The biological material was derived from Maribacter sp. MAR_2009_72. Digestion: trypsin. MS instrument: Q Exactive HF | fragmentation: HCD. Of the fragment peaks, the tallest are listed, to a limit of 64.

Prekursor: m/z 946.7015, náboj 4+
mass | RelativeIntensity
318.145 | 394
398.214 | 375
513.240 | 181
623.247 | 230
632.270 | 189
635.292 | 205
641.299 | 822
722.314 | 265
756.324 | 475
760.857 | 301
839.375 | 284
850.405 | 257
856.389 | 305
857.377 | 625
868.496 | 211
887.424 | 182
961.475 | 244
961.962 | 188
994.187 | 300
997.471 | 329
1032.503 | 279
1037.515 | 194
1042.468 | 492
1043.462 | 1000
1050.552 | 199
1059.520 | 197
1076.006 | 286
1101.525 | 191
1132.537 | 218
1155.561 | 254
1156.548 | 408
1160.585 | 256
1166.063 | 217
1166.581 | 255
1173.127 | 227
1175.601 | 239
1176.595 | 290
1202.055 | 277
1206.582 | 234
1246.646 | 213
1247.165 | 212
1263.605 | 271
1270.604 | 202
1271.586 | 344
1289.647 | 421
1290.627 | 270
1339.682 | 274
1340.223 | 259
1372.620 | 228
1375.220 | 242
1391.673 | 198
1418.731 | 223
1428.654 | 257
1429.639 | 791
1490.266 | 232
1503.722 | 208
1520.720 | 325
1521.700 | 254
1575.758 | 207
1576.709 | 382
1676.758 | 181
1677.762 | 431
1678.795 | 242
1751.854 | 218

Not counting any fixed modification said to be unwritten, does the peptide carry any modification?
Yes, record deamidation on N28.

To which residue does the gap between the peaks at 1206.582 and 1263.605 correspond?
Gap of 57.023 observed, consistent with residue mass 57.021 for glycine (G).

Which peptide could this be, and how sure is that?
ATYSTFKPFYGQEISAAMLTFGTDIWTN[Deamidated]GADGGHK
P(correct): 0.98

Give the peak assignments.
b3-H2O at 318.145, y4 at 398.214, y5 at 513.240, y7 at 641.299, int(PFYGQE) at 722.314, y8 at 756.324, b13²⁺ at 760.857, y16²⁺ at 839.375, y9 at 857.377, b16-H2O²⁺ at 887.424, b18²⁺ at 997.471, y10 at 1043.462, y21²⁺ at 1076.006, y22²⁺ at 1132.537, y11 at 1156.548, b10 at 1206.582, b11 at 1263.605, y12 at 1271.586, y13 at 1372.620, b12 at 1391.673, y14 at 1429.639, b13 at 1520.720, y15 at 1576.709, y16 at 1677.762

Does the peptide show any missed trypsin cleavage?
No.

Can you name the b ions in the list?
b10, b11, b12, b13 and b18.

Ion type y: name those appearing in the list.
y4, y5, y7, y8, y9, y10, y11, y12, y13, y14, y15, y16, y21 and y22.

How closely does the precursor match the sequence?
The error is +5.4 ppm relative to the theoretical m/z of 946.6963.